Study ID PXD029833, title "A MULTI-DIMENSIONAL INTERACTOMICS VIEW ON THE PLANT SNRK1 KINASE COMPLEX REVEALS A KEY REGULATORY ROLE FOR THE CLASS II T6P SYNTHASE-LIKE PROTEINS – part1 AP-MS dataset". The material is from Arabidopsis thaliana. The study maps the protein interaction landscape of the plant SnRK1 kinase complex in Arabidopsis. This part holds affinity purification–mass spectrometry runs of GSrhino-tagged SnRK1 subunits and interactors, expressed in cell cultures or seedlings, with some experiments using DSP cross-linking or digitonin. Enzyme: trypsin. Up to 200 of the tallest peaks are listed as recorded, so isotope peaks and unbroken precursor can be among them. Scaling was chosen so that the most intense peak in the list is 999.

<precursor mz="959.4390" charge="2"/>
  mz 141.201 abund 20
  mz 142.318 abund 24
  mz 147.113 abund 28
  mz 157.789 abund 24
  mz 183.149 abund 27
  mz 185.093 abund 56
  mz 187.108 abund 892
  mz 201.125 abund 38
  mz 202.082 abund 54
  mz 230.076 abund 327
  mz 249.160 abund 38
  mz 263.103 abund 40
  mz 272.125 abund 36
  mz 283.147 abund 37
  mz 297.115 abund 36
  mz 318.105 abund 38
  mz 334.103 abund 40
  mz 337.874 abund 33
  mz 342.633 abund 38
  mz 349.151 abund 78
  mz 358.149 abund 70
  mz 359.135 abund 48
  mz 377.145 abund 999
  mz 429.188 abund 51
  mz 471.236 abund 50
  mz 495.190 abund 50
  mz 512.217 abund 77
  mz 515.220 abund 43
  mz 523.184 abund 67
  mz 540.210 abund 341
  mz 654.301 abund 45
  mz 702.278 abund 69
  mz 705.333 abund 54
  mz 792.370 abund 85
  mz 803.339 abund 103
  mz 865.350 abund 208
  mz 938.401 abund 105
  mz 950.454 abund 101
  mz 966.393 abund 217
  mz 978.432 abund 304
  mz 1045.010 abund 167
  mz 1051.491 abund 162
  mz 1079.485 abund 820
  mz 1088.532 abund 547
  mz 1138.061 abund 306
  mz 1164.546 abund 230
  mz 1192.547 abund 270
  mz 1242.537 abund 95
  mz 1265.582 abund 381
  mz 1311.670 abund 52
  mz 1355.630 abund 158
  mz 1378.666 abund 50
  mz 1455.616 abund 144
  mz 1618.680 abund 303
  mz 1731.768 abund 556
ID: NDFYITGESYAGHYIPA - 0.99
PTMs: none
Formula: C89H120N20O28
Calculated monoisotopic mass: 1916.8581 Da
Backbone bonds with an ion: 8 of 16
Specificity: one end was not made by the enzyme
Residues whose order the peaks leave open: N1-D2, G7-H13, P16-A17
Matched peaks: [(187.108, "y2"), (1164.546, "y11"), (1265.582, "y12"), (1378.666, "y13"), (230.076, "b2"), (377.145, "b3"), (540.210, "b4"), (1455.616, "b13"), (1618.680, "b14"), (1731.768, "b15"), (359.135, "b3-18"), (523.184, "b4-17"), (202.082, "a2"), (349.151, "a3"), (512.217, "a4"), (263.103, "int DF"), (358.149, "int GHY"), (429.188, "int YAGH"), (471.236, "int GHYI")]